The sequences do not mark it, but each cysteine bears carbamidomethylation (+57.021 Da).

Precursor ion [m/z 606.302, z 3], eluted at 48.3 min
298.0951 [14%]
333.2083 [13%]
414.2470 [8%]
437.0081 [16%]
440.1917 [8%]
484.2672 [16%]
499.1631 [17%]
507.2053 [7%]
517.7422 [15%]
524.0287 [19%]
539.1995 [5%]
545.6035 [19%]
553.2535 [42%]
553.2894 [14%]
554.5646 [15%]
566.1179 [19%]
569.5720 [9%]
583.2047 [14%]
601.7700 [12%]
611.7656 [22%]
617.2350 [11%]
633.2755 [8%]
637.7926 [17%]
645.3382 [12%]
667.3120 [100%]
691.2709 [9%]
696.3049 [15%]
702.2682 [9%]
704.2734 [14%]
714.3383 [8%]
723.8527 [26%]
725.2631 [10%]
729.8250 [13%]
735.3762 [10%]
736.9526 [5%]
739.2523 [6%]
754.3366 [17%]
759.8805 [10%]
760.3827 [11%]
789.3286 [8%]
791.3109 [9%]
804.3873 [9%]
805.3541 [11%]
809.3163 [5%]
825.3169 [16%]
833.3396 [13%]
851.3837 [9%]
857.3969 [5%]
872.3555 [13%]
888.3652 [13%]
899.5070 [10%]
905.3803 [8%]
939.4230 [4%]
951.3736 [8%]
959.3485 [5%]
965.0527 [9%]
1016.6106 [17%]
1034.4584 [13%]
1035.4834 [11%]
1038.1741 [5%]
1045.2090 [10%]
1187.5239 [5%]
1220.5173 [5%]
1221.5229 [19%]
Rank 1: EAVAILDAPSHCGYSVK - fairly high
Mods: only the fixed ones | Theoretical neutral mass: 1815.8825 Da | Intensity explained: 34% | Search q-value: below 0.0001 | Order taken from the database: E1-A4, P9-C12, G13-Y14, S15-K17
Peaks accounted for: 333.2083 = y3, 484.2672 = b5, 517.7422 = y9²⁺, 539.1995 = int. PSHCG, 553.2535 = y10²⁺, 553.2894 = y5, 601.7700 = y11-H2O²⁺, 667.3120 = y12²⁺, 696.3049 = y6-NH3, 723.8527 = y13²⁺, 833.3396 = y7-NH3, 1034.4584 = y9, 1220.5173 = y11

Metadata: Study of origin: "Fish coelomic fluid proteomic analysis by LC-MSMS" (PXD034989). The digesting enzyme was trypsin. Acquired on timsTOF Pro.